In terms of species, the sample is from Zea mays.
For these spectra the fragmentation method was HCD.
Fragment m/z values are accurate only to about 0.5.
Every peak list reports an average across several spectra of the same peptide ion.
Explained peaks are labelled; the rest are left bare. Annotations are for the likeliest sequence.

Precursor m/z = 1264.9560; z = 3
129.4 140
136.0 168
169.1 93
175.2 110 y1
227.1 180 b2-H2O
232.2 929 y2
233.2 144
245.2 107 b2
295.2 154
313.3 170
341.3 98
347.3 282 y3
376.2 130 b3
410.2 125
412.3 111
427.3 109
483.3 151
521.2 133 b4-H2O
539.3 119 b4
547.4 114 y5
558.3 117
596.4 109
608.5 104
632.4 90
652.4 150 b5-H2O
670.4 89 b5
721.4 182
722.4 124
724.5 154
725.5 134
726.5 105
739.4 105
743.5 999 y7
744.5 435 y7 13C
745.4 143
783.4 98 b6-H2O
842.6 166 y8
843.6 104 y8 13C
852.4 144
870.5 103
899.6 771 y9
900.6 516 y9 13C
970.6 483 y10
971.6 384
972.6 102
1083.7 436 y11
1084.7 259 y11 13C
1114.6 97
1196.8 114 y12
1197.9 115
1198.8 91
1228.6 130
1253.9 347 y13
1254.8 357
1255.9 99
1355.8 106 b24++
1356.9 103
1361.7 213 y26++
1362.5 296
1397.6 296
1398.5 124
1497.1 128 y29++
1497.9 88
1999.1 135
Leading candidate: EDMYMMSIAPENAPSKPEYLEIGIIAGVPVSIN[Deamidated]GR
Posterior probability: 99%
Mods: deamidation on N33
Formula: C167H266N40O54S3
Monoisotopic mass: 3791.8460 Da
Order not shown by the fragments: E1-D2, S7-A9, P10-I22, P29-V30, S31-I32